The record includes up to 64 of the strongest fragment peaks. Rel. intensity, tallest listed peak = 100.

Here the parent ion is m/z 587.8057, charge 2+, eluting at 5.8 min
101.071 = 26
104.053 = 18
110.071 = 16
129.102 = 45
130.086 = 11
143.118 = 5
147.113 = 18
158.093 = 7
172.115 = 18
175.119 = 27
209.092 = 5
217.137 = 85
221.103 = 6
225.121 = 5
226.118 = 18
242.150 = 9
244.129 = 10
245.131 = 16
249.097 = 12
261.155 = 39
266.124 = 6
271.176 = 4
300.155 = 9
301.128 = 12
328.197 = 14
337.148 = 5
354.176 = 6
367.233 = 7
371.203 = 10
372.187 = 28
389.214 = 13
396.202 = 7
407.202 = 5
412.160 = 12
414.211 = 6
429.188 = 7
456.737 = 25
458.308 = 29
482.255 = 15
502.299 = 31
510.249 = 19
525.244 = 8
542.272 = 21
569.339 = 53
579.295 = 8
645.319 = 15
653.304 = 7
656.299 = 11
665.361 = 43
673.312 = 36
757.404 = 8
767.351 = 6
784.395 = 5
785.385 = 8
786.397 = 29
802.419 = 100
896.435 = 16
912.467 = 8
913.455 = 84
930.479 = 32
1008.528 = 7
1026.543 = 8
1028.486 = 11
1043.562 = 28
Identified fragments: 802.419 is y6, 217.137 is a2, 913.455 is y7-NH3, 129.102 is y1-H2O, 665.361 is y5, 261.155 is y2, 673.312 is b5, 930.479 is y7, 502.299 is y4, 786.397 is b6, 1043.562 is y8, 372.187 is y3-NH3, 101.071 is imm(Q), 542.272 is int LQHY, 510.249 is b4, 104.053 is imm(M), 147.113 is y1, 245.131 is b2, 110.071 is imm(H), 482.255 is a4, 645.319 is a5, 389.214 is y3, 301.128 is int HY, 130.086 is y1-NH3, 244.129 is y2-NH3, 371.203 is y3-H2O, 242.150 is int LQ, 1026.543 is y8-NH3, 579.295 is p-NH3++, 429.188 is int QHY, 414.211 is int HYL, 266.124 is int QH
Possible identities:
1. MLQHYLQNK, probability 99%
PTMs: none
Calculated mass: 1173.5965 Da
Mass error: +0.3 ppm
Bonds covered: 8 of 8
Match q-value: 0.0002
Residues the ladder does not order: none

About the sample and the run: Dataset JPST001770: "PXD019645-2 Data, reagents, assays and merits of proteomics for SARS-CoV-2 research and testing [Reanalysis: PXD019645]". Cleavage enzyme: trypsin. Which instrument? Orbitrap Fusion Lumos.